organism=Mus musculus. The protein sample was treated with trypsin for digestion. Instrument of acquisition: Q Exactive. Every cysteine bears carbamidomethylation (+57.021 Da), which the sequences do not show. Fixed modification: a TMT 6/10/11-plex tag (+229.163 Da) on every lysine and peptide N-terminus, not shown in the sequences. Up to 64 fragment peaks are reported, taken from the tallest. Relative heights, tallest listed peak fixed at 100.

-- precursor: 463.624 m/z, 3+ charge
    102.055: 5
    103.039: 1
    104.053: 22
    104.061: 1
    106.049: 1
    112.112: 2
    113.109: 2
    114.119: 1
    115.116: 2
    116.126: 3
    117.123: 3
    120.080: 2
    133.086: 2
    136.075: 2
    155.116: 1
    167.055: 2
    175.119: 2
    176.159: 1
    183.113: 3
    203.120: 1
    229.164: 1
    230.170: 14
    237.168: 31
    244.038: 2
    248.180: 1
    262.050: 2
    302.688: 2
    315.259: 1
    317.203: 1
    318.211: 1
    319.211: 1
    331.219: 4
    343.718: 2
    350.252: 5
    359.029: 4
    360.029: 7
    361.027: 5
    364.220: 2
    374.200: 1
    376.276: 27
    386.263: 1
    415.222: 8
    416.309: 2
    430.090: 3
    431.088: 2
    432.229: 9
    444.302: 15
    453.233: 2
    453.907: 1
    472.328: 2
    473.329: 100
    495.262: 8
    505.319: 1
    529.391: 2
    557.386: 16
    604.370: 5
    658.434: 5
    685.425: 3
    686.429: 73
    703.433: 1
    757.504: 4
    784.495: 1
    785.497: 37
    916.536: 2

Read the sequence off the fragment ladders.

The uncharged mass of the precursor at m/z 463.624 (3+) is 1387.850 Da.

The y series is read from the C-terminus and starts from water plus a proton (19.018):
y1 376.276: +357.258 = K(+229.16)
y2 473.329: +97.053 = P
y3 604.370: +131.041 = M
y4 703.433: +99.063 = V
From the final y ion to the full peptide (MH+): 685.42 = an open gap

From the N-terminus, the b series, with one proton (1.007) as its origin:
b1 331.219: +330.212 = T with the terminal +229.16
b2 444.302: +113.083 = L/I
b3 557.386: +113.084 = L/I
b4 686.429: +129.043 = E
b5 785.497: +99.068 = V
b6 916.536: +131.039 = M
MH+ minus water minus the last b ion: 454.31 = a gap that could be K(+229.16) + P

Result: TLIEVMPK, 1387.851 Da (calculated). These steps cannot tell L from I.

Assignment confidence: near certain
Matched peaks: imm(E) 102.055; imm(M) 104.053; cleaved tag 230.170; y2++ 237.168; y3++ 302.688; b1 331.219; y1 376.276; a2 416.309; b2 444.302; y2 473.329; a3 529.391; b3 557.386; y3 604.370; a4 658.434; y4-H2O 685.425; b4 686.429; y4 703.433; a5 757.504; b5 785.497; b6 916.536